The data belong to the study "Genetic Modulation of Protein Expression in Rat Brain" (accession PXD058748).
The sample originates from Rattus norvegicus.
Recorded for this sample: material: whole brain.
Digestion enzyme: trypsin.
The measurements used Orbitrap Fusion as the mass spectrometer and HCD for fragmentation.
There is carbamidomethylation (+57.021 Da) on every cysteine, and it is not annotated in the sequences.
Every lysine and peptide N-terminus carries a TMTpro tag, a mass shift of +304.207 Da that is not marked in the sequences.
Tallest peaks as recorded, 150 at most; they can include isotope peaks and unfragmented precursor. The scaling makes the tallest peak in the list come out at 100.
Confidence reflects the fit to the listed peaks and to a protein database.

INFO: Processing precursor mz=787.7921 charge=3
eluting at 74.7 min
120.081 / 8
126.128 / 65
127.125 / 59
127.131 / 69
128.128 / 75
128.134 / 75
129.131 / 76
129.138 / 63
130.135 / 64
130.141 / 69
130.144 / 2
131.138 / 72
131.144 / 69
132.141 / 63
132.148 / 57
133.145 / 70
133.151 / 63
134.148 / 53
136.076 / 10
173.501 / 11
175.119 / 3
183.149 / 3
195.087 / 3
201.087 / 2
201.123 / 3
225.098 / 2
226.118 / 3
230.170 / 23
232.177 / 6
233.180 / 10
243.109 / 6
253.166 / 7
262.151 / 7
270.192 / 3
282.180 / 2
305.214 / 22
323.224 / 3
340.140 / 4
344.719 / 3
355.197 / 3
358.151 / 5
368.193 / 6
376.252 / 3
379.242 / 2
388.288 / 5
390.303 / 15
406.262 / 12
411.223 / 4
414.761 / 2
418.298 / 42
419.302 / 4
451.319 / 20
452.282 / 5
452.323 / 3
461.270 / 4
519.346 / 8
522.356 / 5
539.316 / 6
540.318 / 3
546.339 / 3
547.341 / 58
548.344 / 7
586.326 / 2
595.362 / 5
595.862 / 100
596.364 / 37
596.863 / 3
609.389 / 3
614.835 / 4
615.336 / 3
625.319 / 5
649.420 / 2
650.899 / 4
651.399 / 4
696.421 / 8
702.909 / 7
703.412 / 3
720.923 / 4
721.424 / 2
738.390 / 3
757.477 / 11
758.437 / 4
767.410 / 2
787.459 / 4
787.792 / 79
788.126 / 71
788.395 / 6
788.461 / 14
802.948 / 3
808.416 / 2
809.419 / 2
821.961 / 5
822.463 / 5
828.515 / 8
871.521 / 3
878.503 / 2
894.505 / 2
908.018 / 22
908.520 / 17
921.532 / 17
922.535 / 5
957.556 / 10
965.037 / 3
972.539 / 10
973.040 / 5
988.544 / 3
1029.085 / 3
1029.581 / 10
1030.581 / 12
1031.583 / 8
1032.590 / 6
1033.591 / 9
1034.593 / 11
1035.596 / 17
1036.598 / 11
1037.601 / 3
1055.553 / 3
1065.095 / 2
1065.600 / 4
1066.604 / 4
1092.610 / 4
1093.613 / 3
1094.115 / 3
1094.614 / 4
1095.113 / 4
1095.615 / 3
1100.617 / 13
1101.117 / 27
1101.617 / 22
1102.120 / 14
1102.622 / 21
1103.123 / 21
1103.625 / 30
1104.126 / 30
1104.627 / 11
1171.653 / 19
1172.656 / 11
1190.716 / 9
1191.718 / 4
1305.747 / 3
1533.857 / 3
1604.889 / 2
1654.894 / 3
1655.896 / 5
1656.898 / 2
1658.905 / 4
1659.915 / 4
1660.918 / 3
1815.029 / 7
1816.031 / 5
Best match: LEPLAEVDLRPQSSAK
Conf.: 99%
Could also be: n/a
Modified residues: only the fixed ones | Elemental formula: C92[13C]14H179N23[15N]4O32 | Monoisotopic mass: 2360.3561 Da | Mass error: -0.7 ppm | Intensity explained: 76% | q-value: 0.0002 | Protein match: Tubulin-specific chaperone cofactor E-like protein (Tbcel, Q5PQJ7) | Location: 330-345 | Species: Rattus norvegicus | Measured neutral mass: 2360.354 Da
Interpreted peaks:
tag reporter: 126.128
tag reporter: 127.125
tag reporter: 127.131
tag reporter: 128.128
tag reporter: 128.134
tag reporter: 129.131
tag reporter: 129.138
tag reporter: 130.135
tag reporter: 130.141
tag reporter: 130.144
tag reporter: 131.138
tag reporter: 131.144
tag reporter: 132.141
tag reporter: 132.148
tag reporter: 133.145
tag reporter: 133.151
tag reporter: 134.148
int. AE: 201.087
int. PQ: 226.118
y2-NH3^2: 253.166
int. LR: 270.192
int. PLA: 282.180
whole tag: 305.214
a1: 390.303
int. EPLA: 411.223
b1: 418.298
b1 iso1: 419.302
y1: 451.319
y1 iso1: 452.323
y6^2: 461.270
a2: 519.346
y2: 522.356
y7^2: 539.316
b2: 547.341
b2 iso1: 548.344
y8^2: 595.862
y8^2 iso1: 596.364
y8^2 iso2: 596.863
y3: 609.389
int. PLAEVD: 625.319
y4: 696.421
y10^2: 702.909
y10^2 iso1: 703.412
b10^2: 720.923
b10^2 iso1: 721.424
b4: 757.477
precursor^3: 787.792
precursor^3 iso1: 788.126
precursor^3 iso2: 788.461
y12^2: 802.948
b5: 828.515
y14^2: 908.018
y14^2 iso1: 908.520
y6: 921.532
y6 iso1: 922.535
b6: 957.556
y15^2: 972.539
y15^2 iso1: 973.040
b8: 1171.653
b8 iso1: 1172.656
y8: 1190.716
y8 iso1: 1191.718
y9: 1305.747
y11: 1533.857
y12: 1604.889
y14: 1815.029
y14 iso1: 1816.031